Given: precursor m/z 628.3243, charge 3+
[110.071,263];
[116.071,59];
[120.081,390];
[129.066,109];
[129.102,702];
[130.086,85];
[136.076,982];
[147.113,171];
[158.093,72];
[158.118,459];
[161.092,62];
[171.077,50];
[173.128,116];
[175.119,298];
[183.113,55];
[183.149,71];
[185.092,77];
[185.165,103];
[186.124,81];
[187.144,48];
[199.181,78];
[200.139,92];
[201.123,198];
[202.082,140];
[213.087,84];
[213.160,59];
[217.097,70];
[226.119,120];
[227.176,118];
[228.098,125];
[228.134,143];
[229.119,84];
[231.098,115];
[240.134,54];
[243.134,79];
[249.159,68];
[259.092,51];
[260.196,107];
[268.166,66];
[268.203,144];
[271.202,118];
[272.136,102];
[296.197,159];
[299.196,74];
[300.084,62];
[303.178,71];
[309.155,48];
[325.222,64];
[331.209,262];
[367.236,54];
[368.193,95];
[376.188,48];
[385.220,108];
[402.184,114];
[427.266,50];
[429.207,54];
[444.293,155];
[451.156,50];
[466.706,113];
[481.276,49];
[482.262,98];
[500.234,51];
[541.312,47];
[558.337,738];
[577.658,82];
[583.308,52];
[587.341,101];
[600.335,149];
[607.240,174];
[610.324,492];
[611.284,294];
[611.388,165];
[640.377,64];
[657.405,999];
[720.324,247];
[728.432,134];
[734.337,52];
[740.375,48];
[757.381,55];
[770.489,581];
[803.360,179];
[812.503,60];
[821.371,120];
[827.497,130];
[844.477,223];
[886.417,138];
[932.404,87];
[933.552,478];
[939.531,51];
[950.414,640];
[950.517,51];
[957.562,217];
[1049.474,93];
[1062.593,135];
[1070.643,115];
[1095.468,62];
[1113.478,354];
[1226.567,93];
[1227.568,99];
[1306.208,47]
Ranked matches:
- KM(ox)SEDLTEYLVNLGVR | 0.99
Chemical formula: C81H135N21O28S; Calculated mass: 1881.9506 Da; Intensity explained: 52%; Cleavages seen: 10 of 15; Order not shown by the fragments: K1-D5, G14-V15
Explained peaks: 136.076 is imm Y | 158.093 is y1-NH3 | 175.119 is y1 | 185.165 is LV-CO internal | 200.139 is NL-CO internal | 201.123 is DL-CO internal | 213.087 is TE-H2O internal | 213.160 is LV internal | 228.134 is NL internal | 229.119 is DL internal | 231.098 is TE internal | 331.209 is y3 | 402.184 is b7-H2O++ | 427.266 is y4-NH3 | 444.293 is y4 | 466.706 is b8-H2O++ | 541.312 is y5-NH3 | 558.337 is y5 | 607.240 is b5 | 640.377 is y6-NH3 | 657.405 is y6 | 720.324 is b6 | 757.381 is b7-CH4SO | 770.489 is y7 | 803.360 is b7-H2O | 821.371 is b7 | 886.417 is b8-CH4SO | 932.404 is b8-H2O | 933.552 is y8 | 950.414 is b8 | 1049.474 is b9-CH4SO | 1062.593 is y9 | 1095.468 is b9-H2O | 1113.478 is b9 | 1226.567 is b10 | 1227.568 is b10 13C

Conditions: The specimen is from Borreliella burgdorferi. Conditions of this sample: run type: fraction series; strain: B31-5A4; extract: total proteome, high pH reversed-phase fractionation; fraction: fraction 8.